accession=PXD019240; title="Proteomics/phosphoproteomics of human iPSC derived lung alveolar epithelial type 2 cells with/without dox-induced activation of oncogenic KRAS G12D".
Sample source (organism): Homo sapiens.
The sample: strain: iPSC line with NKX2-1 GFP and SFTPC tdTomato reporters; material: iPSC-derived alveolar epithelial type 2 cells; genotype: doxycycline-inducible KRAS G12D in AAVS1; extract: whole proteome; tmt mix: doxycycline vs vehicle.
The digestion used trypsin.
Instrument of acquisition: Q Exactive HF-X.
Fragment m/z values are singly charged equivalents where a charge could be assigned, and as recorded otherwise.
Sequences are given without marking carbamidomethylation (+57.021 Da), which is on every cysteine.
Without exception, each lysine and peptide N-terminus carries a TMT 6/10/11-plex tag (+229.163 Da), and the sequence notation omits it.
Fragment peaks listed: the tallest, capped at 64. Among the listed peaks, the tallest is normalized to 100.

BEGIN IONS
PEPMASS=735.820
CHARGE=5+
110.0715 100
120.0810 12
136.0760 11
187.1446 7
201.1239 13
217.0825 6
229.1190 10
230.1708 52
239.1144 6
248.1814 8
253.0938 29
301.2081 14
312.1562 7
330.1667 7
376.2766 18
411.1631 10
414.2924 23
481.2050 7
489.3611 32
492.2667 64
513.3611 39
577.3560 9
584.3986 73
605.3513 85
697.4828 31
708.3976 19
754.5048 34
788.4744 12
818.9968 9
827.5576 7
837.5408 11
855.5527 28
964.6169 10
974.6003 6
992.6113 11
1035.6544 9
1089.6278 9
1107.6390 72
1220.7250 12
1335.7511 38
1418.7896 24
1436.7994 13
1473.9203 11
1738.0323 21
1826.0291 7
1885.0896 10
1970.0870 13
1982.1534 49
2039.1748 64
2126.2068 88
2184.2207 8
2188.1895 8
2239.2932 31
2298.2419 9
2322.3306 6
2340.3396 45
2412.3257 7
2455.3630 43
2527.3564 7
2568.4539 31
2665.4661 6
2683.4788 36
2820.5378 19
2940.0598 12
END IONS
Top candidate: ALVAIGTHDLDTLSGPFTYTAKRPSDIK
Chance of being right: 99%
Mods: only the fixed ones | Formula: C158[13C]12H275N38[15N]3O48 | Explained intensity: 82% | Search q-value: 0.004
Peak annotations: 376.2766 y1, 489.3611 y2, 788.4744 y5, 1473.9203 y9, 818.9968 y10 2+, 1738.0323 y11, 1885.0896 y12, 1982.1534 y13, 2039.1748 y14, 2126.2068 y15, 2239.2932 y16, 2340.3396 y17, 2455.3630 y18, 2568.4539 y19, 2683.4788 y20, 2820.5378 y21, 301.2081 b1, 414.2924 b2, 513.3611 b3, 584.3986 b4, 697.4828 b5, 754.5048 b6, 855.5527 b7, 992.6113 b8, 1107.6390 b9, 1220.7250 b10, 1335.7511 b11, 1436.7994 b12, 2322.3306 y17-H2O, 2665.4661 y20-H2O, 837.5408 b7-H2O, 974.6003 b8-H2O, 1089.6278 b9-H2O, 1418.7896 b12-H2O, 827.5576 a7, 964.6169 a8, 201.1239 int(LS), 217.0825 int(DT), 229.1190 int(DL), 239.1144 int(TH), 253.0938 int(HD), 312.1562 int(LDT-H2O), 330.1667 int(LDT), 411.1631 int(GTHD), 481.2050 int(HDLD), 110.0715 immonium H, 120.0810 immonium F, 136.0760 immonium Y, 230.1708 tag ion